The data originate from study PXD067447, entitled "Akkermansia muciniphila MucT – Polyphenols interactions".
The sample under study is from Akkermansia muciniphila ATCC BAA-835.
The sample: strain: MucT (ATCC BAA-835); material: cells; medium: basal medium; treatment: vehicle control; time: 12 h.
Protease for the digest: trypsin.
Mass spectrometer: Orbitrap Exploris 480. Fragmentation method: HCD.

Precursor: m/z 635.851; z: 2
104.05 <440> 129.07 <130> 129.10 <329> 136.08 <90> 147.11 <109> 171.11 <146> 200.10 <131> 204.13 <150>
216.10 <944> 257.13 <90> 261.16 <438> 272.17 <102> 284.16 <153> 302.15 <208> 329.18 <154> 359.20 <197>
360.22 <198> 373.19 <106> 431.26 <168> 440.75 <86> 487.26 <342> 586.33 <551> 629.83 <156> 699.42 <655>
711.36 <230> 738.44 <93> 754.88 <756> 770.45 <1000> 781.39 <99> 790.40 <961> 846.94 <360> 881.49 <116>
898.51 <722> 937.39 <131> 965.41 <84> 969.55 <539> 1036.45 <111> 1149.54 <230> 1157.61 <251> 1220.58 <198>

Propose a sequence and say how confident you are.
IGMAQALVQSPR [0.99]

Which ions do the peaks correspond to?
104.05 imm(M) | 171.11 b2 | 200.10 internal-AQ | 272.17 y2 | 302.15 b3 | 359.20 y3 | 373.19 b4 | 440.75 y8-H2O²⁺ | 487.26 y4 | 586.33 y5 | 699.42 y6 | 770.45 y7 | 881.49 y8-NH3 | 898.51 y8 | 969.55 y9 | 1157.61 y11
Likely also present: TNIASYSCRPGDVIAVGGK (3+, m/z 636.66): 147.11 y1 | 204.13 y2 | 216.10 b2 | 261.16 y3 | 329.18 b3 | 360.22 y4 | 431.26 y5